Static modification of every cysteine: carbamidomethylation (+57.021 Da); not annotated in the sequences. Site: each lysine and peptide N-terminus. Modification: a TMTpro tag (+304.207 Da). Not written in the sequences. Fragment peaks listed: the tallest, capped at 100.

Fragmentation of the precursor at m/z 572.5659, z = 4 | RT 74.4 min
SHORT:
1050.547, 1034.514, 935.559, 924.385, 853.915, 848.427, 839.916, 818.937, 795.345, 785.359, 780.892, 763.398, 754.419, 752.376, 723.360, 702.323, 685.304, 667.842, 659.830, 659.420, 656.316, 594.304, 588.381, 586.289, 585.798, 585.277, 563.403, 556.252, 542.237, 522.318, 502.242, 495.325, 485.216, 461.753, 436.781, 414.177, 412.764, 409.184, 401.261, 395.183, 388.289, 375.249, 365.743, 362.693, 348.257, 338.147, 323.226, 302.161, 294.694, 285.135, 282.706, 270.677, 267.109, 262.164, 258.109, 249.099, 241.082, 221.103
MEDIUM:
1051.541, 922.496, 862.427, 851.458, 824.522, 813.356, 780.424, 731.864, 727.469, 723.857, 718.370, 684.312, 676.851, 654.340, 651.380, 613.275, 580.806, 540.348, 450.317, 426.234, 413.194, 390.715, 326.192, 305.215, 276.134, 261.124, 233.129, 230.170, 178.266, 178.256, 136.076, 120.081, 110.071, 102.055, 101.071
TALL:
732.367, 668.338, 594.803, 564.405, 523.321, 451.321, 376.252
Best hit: AFQEAAEHFQPYIK
Confidence in the match: confident
Mods: only the fixed ones
Calculated mass: 2286.2294 Da
Intensity explained: 74%
Bond coverage: 13 of 13
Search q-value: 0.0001
Protein: Calsequestrin-2 (Casq2, O09161)
Location: 181-194
Protein's organism: Mus musculus
Precursor neutral mass: 2286.234 Da
Identified fragments:
ion	m/z
y1	451.321
y2	564.405
y2^2+	282.706
y3	727.469
y4	824.522
y4^2+	412.764
y10^2+	754.419
y11^2+	818.937
b1	376.252
b2	523.321
b3	651.380
b4	780.424
b5	851.458
b6	922.496
b7	1051.541
b8^2+	594.803
b9^2+	668.338
b10^2+	732.367
b11^2+	780.892
b12^2+	862.427
y5-NH3	935.559
b4-NH3	763.398
b7-NH3	1034.514
b8-H2O^2+	585.798
b8-NH3^2+	586.289
b9-NH3^2+	659.830
b10-H2O^2+	723.360
b10-NH3^2+	723.857
b12-NH3^2+	853.915
a1	348.257
a2	495.325
internal-PY-CO	233.129
internal-EH-H2O	249.099
internal-QE	258.109
internal-PY	261.124
internal-EH	267.109
internal-FQ	276.134
internal-HF	285.135
internal-AEH	338.147
internal-AAEH	409.184
internal-HFQ	413.194
internal-EHF	414.177
internal-AEHF	485.216
internal-EHFQ	542.237
imm. Q	101.071
imm. E	102.055
imm. H	110.071
imm. F	120.081
imm. Y	136.076
cleaved tag	305.215

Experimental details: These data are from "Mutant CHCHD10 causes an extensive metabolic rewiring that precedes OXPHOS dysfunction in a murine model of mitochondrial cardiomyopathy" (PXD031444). Material from Mus musculus was analysed. Recorded for this sample: material: heart. Cleaved with trypsin. Tandem mass spectra were obtained on Orbitrap Fusion Lumos by means of HCD fragmentation.